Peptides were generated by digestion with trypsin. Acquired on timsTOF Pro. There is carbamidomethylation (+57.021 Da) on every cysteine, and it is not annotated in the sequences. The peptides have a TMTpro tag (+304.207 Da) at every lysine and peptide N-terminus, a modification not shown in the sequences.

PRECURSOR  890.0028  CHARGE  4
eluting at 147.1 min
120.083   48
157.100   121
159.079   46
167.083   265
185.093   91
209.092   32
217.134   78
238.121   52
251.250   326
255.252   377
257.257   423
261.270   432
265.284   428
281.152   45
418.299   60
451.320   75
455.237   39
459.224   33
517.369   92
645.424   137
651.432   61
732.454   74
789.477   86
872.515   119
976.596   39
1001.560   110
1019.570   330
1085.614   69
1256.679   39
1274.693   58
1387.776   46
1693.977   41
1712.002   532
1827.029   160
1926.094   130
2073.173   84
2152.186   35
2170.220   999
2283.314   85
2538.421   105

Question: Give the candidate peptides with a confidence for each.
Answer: LVQSGTEPSALPFVDPNSRPLAPEVSIK (very high, 99%)

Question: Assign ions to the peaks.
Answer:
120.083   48 imm(F)
157.100   121 n/a
159.079   46 n/a
167.083   265 int(PS-H2O)
185.093   91 int(PS)
209.092   32 n/a
217.134   78 n/a
238.121   52 n/a
251.250   326 n/a
255.252   377 n/a
257.257   423 n/a
261.270   432 n/a
265.284   428 n/a
281.152   45 n/a
418.299   60 b1
451.320   75 y1
455.237   39 int(PNSR)
459.224   33 int(PFVD)
517.369   92 b2
645.424   137 b3
651.432   61 y3
732.454   74 b4
789.477   86 b5
872.515   119 b6-H2O
976.596   39 y6
1001.560   110 b7-H2O
1019.570   330 b7
1085.614   69 y17++
1256.679   39 b10-H2O
1274.693   58 b10
1387.776   46 b11
1693.977   41 y13-H2O
1712.002   532 y13
1827.029   160 y14
1926.094   130 y15
2073.173   84 y16
2152.186   35 y17-H2O
2170.220   999 y17
2283.314   85 y18
2538.421   105 y21

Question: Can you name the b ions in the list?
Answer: b1, b2, b3, b4, b5, b7, b10 and b11.

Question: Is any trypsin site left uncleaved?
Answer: It has none.

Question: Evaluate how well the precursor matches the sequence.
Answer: Calculation gives m/z 890.0022, hence an error of +0.7 ppm.

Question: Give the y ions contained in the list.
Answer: y1, y3, y6, y13, y14, y15, y16, y17, y18 and y21.